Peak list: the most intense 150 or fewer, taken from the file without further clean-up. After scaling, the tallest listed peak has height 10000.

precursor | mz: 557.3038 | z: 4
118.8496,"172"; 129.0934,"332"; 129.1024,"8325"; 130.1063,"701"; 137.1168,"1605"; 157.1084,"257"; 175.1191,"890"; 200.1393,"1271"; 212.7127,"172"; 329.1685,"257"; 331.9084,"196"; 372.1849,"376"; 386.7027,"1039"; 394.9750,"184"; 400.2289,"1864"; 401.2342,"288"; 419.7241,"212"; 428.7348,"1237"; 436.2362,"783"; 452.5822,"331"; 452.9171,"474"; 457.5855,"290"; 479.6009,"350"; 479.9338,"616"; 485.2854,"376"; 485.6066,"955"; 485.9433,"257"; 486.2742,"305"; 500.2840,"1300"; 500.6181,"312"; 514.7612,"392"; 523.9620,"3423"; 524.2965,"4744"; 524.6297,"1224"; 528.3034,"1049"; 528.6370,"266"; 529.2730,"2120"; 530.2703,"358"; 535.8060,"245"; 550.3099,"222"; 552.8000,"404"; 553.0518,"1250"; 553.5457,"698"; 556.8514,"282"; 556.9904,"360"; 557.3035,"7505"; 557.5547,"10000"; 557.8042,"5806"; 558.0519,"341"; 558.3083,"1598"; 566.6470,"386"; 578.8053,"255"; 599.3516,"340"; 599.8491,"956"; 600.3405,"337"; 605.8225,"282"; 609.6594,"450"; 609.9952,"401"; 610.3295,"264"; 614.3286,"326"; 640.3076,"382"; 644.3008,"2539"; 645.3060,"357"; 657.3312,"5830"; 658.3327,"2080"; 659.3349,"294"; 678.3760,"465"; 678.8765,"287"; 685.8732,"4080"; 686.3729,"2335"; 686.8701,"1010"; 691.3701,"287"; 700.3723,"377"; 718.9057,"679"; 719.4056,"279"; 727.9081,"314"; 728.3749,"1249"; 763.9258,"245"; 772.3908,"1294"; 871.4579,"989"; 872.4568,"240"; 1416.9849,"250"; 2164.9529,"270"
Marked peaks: 175.1191: y1 +R | 400.2289: y3 +PQ | 529.2730: y4 +E | 644.3008: y5 +D | 772.3908: y6 +K | 386.7027: y6++ | 871.4579: y7 +V | 436.2362: y7++ | 500.2840: y8++ +K | 535.8060: y9++ +A | 599.8491: y10++ +K | 685.8732: y12++ +GD | 457.5855: y12+++ | 523.9620: y14+++ +AK | 485.2854: b4 | 657.3312: b6 +GD | 329.1685: b6++ | 728.3749: b7 +A | 428.7348: b8++ +K | 514.7612: b10++ +GD | 578.8053: b11++ +K | 614.3286: b12++ +A | 678.3760: b13++ +K | 452.5822: b13+++ | 727.9081: b14++ +V | 485.6066: b14+++ | 528.3034: b15+++ +K | 566.6470: b16+++ +D | 609.6594: b17+++ +E | 157.1084: y1-H2O | 524.2965: b5-H2O | 640.3076: b6-NH3 | 419.7241: b8-H2O++ | 605.8225: b12-NH3++ | 718.9057: b14-H2O++ | 700.3723: a7 | 552.8000: precursor-H2O++++ | 553.0518: precursor-NH3++++ | 557.3035: precursor++++ | 200.1393: internal KA | 372.1849: internal GDAK | 401.2342: y3 isotope | 452.9171: b13+++ isotope | 485.9433: b14+++ isotope | 486.2742: b14+++ 2nd isotope | 528.6370: b15+++ isotope | 557.5547: precursor++++ isotope | 557.8042: precursor++++ 2nd isotope | 558.0519: precursor++++ 3rd isotope | 609.9952: b17+++ isotope | 610.3295: b17+++ 2nd isotope | 645.3060: y5 isotope | 658.3327: b6 isotope | 659.3349: b6 2nd isotope | 678.8765: b13++ isotope | 686.3729: y12++ isotope | 686.8701: y12++ 2nd isotope | 719.4056: b14-H2O++ isotope | 872.4568: y7 isotope
What it could be:
- RKAEGDAKGDKAKVKDEPQR	0.99
Molecular formula: C92H160N32O32 | Calculated monoisotopic mass: 2225.1876 Da | Precursor error: -0.7 ppm | Explained intensity: 80% | Cleavages seen: 13 of 19 | Precursor neutral mass: 2225.186 Da | Stretches of unproven order: R1-E4, G5-D6, G9-D10, P18-Q19

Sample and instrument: The sample is from Homo sapiens. Sample conditions: strain: MCF-7; material: cell lysate; method: SILAC, Q Exactive; silac pair: MCF-7 vs MCF-7 control. The protease here was trypsin. The fragmentation method was HCD.